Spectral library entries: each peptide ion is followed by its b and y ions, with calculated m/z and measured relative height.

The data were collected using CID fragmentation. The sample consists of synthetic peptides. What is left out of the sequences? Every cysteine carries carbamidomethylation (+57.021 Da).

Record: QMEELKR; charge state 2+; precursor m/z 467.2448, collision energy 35
175.119	32 (y1)
260.106	18 (b2)
273.174	3 (y4^2)
303.214	12 (y2)
337.695	25 (y5^2)
380.189	30 (b6^2)
389.149	27 (b3)
403.215	22 (y6^2)
416.298	12 (y3)
518.192	17 (b4)
545.341	12 (y4)
631.276	6 (b5)
674.383	61 (y5)
759.371	58 (b6)
805.424	100 (y6)

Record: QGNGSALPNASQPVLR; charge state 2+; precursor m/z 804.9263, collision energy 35
288.203	1 (y2)
300.130	1 (b3)
357.152	1 (b4)
387.271	1 (y3)
442.751	1 (y8^2)
444.184	2 (b5)
484.324	18 (y4)
491.277	1 (y9^2)
515.221	3 (b6)
547.819	3 (y10^2)
583.338	3 (y11^2)
612.383	4 (y5)
628.305	7 (b7)
655.365	1 (y13^2)
699.415	7 (y6)
712.386	3 (y14^2)
725.358	2 (b8)
740.897	11 (y15^2)
770.452	4 (y7)
839.401	1 (b9)
884.495	2 (y8)
910.438	2 (b10)
981.548	100 (y9)
997.470	1 (b11)
1094.632	13 (y10)
1125.528	6 (b12)
1165.669	6 (y11)
1222.581	1 (b13)
1252.701	2 (y12)
1309.722	1 (y13)
1321.650	1 (b14)
1423.765	1 (y14)
1434.734	5 (b15)
1480.787	1 (y15)

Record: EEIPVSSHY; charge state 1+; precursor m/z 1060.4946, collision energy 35
319.140	7 (y2)
372.177	1 (b3)
406.172	6 (y3)
469.229	1 (b4)
493.204	20 (y4)
568.298	1 (b5)
592.273	2 (y5)
655.330	2 (b6)
689.325	100 (y6)
742.362	4 (b7)
802.409	27 (y7)
879.421	27 (b8)
931.452	3 (y8)

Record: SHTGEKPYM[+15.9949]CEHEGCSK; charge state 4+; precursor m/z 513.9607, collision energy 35
147.113	1 (y1)
214.106	1 (b6^3)
225.098	17 (b2)
226.102	2 (y4^2)
234.145	1 (y2)
246.457	1 (b7^3)
282.785	1 (y7^3)
326.146	4 (b3)
359.153	3 (y6^2)
383.167	1 (b4)
394.175	1 (y3)
403.167	1 (b10^3)
423.674	1 (y7^2)
439.495	1 (y10^3)
446.181	1 (b11^3)
450.714	5 (b8^2)
451.197	8 (y4)
491.868	7 (b12^3)
503.689	1 (y8^2)
514.544	1 (y12^3)
534.882	3 (b13^3)
553.889	1 (b14^3)
557.558	1 (y13^3)
576.566	47 (y14^3)
577.207	10 (y9^2)
580.240	10 (y5)
604.247	1 (b10^2)
607.233	2 (b15^3)
610.248	100 (y15^3)
640.305	3 (b6)
658.739	4 (y10^2)
668.768	1 (b11^2)
707.265	26 (y11^2)
717.298	2 (y6)
737.298	1 (b12^2)
737.358	1 (b7)
801.819	1 (b13^2)
830.330	1 (b14^2)
846.341	1 (y7)
900.421	1 (b8)
914.869	1 (y15^2)
983.398	1 (y16^2)
1006.372	1 (y8)
1047.456	1 (b9)